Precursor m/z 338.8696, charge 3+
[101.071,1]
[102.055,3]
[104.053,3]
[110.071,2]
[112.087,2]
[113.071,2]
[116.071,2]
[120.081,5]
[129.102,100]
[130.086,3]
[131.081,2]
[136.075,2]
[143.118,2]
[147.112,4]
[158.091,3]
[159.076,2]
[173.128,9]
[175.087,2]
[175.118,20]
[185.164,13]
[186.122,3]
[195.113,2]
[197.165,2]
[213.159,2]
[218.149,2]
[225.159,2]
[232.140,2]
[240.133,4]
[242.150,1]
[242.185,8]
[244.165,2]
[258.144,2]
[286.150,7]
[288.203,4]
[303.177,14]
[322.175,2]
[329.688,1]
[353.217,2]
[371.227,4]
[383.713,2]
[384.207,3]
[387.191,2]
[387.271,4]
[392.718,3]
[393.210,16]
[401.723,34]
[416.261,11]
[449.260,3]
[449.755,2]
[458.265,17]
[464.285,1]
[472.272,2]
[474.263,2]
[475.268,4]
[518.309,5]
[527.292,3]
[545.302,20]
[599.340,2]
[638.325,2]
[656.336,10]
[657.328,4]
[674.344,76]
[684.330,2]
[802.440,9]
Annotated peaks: {"y5": 674.34, "y6++": 401.72, "y4": 545.30, "y1": 175.12, "y7++": 458.27, "y6-NH3++": 393.21, "y2": 303.18, "a2": 185.16, "y3": 416.26, "y5-H2O": 656.34, "y6": 802.44, "int. LK": 242.19, "y2-NH3": 286.15, "int. KE-H2O": 240.13, "int. LKE": 371.23, "immonium E": 102.06, "y7-H2O++": 449.26, "y1-NH3": 158.09, "y6-H2O++": 392.72, "y4-H2O": 527.29, "y7-NH3++": 449.76, "b2": 213.16, "b5": 599.34, "int. LKE-H2O": 353.22, "int. KE": 258.14, "immonium R-NH3": 112.09, "immonium Q": 101.07, "int. LQ": 242.15}
Sequence: VLKEELQR
Conf.: near certain
Not ruled out: none found
Precursor mass error: +0.0 ppm | Intensity explained: 60% | Cleavages seen: 7 of 7 | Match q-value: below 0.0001 | Protein's organism: Marchantia polymorpha | Order not shown by the fragments: none

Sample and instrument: In terms of species, the sample is from Marchantia polymorpha. The sample: run type: fraction series; material: thallus with rhizoids; pooled conditions: Tak-1, Tak-2, Mpfer-1, Mpmri-1; extract: strong cation exchange fractionation; fraction: SCX fraction 8. The protease used was trypsin. Precursors were fragmented using HCD; instrument: Q Exactive Plus.